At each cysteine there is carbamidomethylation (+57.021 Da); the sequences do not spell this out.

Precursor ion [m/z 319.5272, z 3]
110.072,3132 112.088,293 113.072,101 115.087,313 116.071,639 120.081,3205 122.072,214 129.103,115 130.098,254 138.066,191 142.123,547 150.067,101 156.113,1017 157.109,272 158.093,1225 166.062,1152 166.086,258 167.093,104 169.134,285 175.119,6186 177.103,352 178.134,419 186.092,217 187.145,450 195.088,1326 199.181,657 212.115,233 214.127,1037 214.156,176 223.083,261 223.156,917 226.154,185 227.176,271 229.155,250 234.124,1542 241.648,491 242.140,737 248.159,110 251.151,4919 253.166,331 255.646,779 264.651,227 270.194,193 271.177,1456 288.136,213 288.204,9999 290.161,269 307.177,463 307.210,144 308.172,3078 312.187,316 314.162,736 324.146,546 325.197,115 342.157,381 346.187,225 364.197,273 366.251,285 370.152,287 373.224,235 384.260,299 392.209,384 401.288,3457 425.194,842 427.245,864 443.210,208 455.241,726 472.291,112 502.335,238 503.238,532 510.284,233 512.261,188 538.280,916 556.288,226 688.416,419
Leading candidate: LHGFTLLR (prob. 99%)
Precursor mass error: -0.6 ppm | Intensity explained: 70% | Protein match: Presequence protease, mitochondrial (cym-1, Q7S7C0) | Position in protein: 27-34 | Residues the ladder does not order: L1-H2
Peak labels: 288.204 y2, 175.119 y1, 251.151 b2, 401.288 y3, 120.081 immonium F, 110.072 immonium H, 308.172 b3, 271.177 y2-NH3, 195.088 int. HG, 158.093 y1-NH3, 223.156 a2, 538.280 b5-H2O, 427.245 a4, 455.241 b4, 199.181 int. LL-CO, 688.416 y6-H2O, 342.157 int. HGF, 384.260 y3-NH3, 112.088 immonium R-NH3, 157.109 y1-H2O, 227.176 int. LL, 290.161 b3-H2O, 502.335 y4, 556.288 b5, 270.194 y2-H2O, 167.093 int. HG-CO

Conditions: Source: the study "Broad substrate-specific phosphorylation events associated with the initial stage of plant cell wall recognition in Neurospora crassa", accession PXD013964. The sample was taken from Neurospora crassa. Conditions of this sample: strain: FGSC 2489; genotype: wild type; medium: Vogel's salts, pre-grown on 2% sucrose; treatment: D-xylose; dose: 2 mM; time: 2 minute. The digesting enzyme was trypsin. Analysis was carried out on Q Exactive.